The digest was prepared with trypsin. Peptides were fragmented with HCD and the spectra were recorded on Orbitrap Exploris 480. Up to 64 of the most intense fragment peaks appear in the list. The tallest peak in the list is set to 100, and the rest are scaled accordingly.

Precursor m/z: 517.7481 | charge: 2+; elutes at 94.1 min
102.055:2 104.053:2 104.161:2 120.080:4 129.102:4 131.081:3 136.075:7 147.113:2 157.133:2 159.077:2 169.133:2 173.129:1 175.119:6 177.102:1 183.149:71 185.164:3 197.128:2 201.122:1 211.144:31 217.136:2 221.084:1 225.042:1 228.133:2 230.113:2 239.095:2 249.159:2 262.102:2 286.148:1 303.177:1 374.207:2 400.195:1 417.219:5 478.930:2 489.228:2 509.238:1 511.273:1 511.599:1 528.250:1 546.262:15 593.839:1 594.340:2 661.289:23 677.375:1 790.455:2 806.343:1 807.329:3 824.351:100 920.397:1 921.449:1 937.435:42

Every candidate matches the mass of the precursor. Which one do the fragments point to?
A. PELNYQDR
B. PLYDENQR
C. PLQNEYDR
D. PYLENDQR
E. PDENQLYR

Answer: B
Ion types: b and y; matched: 2 for A, 10 for B, 4 for C, 5 for D and 2 for E.

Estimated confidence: 0.99
Peak annotations:
y1	175.119
y2	303.177
y3	417.219
y4	546.262
y5	661.289
y6	824.351
y7	937.435
b2	211.144
b3	374.207
b4	489.228
y2-17	286.148
y3-17	400.195
y4-18	528.250
y6-18	806.343
y6-17	807.329
a2	183.149
precursor-17^2	509.238
imm(E)	102.055
imm(Y)	136.075